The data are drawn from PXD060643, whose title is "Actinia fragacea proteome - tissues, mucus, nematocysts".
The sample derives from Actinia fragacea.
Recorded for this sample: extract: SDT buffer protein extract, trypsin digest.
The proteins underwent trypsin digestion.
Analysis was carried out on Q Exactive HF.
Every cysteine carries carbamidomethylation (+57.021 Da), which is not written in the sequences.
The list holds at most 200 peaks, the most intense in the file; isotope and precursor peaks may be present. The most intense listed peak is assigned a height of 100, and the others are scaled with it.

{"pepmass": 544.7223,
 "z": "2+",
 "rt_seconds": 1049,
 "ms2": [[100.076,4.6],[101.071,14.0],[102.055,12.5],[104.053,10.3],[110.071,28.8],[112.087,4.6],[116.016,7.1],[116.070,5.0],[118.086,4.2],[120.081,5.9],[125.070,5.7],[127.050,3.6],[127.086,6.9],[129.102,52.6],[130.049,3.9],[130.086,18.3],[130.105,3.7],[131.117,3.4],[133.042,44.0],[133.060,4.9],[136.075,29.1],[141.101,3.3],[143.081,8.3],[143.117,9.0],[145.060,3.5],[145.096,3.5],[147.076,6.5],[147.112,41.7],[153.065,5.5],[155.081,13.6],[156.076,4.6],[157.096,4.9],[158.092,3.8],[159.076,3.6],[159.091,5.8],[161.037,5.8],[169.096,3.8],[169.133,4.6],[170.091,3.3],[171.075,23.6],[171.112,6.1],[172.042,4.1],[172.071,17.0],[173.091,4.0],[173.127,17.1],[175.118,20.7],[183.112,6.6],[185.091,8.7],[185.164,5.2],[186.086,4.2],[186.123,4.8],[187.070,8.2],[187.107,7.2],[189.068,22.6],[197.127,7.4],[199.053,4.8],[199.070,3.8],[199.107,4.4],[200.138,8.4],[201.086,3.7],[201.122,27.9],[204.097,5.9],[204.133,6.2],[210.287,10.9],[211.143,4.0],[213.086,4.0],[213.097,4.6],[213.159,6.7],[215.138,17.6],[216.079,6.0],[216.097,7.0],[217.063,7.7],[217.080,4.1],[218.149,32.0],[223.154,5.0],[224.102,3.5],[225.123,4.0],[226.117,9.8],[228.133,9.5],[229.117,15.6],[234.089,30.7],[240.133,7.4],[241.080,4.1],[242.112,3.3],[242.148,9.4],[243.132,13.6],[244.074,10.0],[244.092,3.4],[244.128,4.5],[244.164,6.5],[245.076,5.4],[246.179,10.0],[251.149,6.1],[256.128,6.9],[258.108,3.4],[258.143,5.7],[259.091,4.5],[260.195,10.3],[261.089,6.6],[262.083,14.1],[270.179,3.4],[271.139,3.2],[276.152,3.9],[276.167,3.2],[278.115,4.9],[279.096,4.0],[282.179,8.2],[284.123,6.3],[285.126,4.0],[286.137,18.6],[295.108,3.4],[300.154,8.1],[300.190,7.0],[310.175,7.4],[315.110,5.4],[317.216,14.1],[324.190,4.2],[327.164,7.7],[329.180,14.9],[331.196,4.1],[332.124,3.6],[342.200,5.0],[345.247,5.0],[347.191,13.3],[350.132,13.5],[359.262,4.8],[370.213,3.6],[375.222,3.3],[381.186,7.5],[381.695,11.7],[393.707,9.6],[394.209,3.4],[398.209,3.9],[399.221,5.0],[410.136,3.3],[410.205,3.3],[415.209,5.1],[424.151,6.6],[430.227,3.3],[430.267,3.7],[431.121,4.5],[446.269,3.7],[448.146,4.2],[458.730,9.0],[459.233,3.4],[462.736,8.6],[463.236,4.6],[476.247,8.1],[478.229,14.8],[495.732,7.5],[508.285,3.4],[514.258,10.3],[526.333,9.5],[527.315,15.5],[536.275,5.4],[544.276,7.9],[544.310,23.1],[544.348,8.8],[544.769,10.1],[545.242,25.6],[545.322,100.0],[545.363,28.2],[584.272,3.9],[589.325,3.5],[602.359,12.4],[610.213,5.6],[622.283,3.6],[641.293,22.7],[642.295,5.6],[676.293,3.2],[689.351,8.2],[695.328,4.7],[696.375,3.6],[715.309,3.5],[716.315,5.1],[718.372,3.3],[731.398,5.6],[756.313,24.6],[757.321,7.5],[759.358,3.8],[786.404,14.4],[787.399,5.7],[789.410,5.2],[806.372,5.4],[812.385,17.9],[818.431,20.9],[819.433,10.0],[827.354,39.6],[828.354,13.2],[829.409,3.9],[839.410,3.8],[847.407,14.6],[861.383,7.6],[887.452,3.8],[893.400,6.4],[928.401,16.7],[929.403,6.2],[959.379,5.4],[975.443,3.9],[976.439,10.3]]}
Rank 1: CTADYMEAK
Confidence: high, 99%
Elemental formula: C44H69N11O17S2 | Monoisotopic mass: 1087.4314 Da | Precursor error: -1.3 ppm | Intensity explained: 29% | Precursor neutral mass: 1087.430 Da
Assigned peaks: 147.112: y1+ +K; 218.149: y2+ +A; 347.191: y3+ +E; 478.229: y4+ +M; 641.293: y5+ +Y; 756.313: y6+ +D; 827.354: y7+ +A; 928.401: y8+ +T; 262.083: b2+ +CT; 448.146: b4+ +AD; 129.102: y1-H2O+; 130.086: y1-NH3+; 200.138: y2-H2O+; 201.122: y2-NH3+; 329.180: y3-H2O+; 244.074: b2-H2O+; 315.110: b3-H2O+; 133.042: a1+; 234.089: a2+; 332.124: internal-MEA; 350.132: internal-ADY; 410.136: internal-DYM; 424.151: internal-YME; 102.055: Imm-E; 104.053: Imm-M; 136.075: Imm-Y; 130.105: y1-H2O+ iso1; 642.295: y5+ iso1; 757.321: y6+ iso1; 828.354: y7+ iso1; 929.403: y8+ iso1